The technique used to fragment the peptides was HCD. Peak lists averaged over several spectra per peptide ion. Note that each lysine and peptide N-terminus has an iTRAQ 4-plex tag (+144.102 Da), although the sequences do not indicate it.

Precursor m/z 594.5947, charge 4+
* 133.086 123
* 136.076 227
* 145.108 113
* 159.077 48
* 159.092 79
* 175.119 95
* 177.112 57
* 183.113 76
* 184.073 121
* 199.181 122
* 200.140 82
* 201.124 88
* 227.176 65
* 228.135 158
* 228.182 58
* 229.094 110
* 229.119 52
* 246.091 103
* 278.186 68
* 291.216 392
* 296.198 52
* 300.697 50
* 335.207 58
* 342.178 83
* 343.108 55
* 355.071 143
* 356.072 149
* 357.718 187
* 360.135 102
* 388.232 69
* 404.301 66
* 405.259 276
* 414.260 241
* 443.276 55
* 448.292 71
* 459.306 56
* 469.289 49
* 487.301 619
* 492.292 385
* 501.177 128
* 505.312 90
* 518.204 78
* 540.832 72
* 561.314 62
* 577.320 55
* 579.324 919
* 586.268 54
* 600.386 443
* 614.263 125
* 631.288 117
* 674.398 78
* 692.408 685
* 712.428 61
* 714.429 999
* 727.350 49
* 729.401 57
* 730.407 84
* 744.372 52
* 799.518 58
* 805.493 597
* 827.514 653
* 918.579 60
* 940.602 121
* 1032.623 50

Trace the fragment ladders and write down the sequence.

From precursor m/z 594.5947 and charge 4+, the neutral mass comes to 2374.350 Da.

y-ion ladder, read starting at the C-terminus, from H2O plus a proton (19.018):
y1 291.216: +272.198 = K(+144.10)
y2 405.259: +114.043 = N
y3 492.292: +87.033 = S
y4 579.324: +87.032 = S
y5 692.408: +113.084 = L/I
y6 805.493: +113.085 = L/I
y7 918.579: +113.086 = L/I
y8 1032.623: +114.044 = N
End of the y ladder to MH+: 1342.73 = an unread stretch

Reading from the N-terminal end, the b series starts at a proton (1.007):
b ion 487.301: +486.294 = perhaps R + W, after taking off the terminal +144.10 (order unknown)
b ion 600.386: +113.085 = L/I
b ion 714.429: +114.043 = N
b ion 827.514: +113.085 = L/I
b ion 940.602: +113.088 = L/I

The complement of y 1032.623 lies 403.14 from b 940.602: an unread stretch

Putting the steps together: {486.294}LNLL{403.14}NLLLSSNK. This is not a full sequence. I and L are not distinguished.

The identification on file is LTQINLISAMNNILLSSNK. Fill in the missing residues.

Gap 486.294 -> (+144.10)-LTQ (486.292)
Gap 403.14 -> SAMN (403.153)
The whole peptide comes to 2374.350 Da, against 2374.350 measured.

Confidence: 0.99
Identified fragments:
| m/z | ion |
|---|---|
| 714.429 | b5 |
| 579.324 | y4 |
| 692.408 | y5 |
| 827.514 | b6 |
| 487.301 | b3 |
| 805.493 | y6 |
| 600.386 | b4 |
| 291.216 | y1 |
| 492.292 | y3 |
| 405.259 | y2 |
| 228.135 | int. IN |
| 199.181 | int. LI-CO |
| 940.602 | b7 |
| 145.108 | intact tag |
| 229.094 | int. NN |
| 246.091 | int. MN |
| 360.135 | int. MNN |
| 201.124 | int. IS |
| 342.178 | int. NNI |
| 200.140 | int. IN-CO |
| 674.398 | y5-H2O |
| 183.113 | int. IS-H2O |
| 388.232 | y2-NH3 |
| 227.176 | int. LI |
| 561.314 | y4-H2O |
| 918.579 | y7 |
| 799.518 | a6 |
| 459.306 | a3 |
| 1032.623 | y8 |
| 469.289 | b3-H2O |
| 159.077 | int. SA |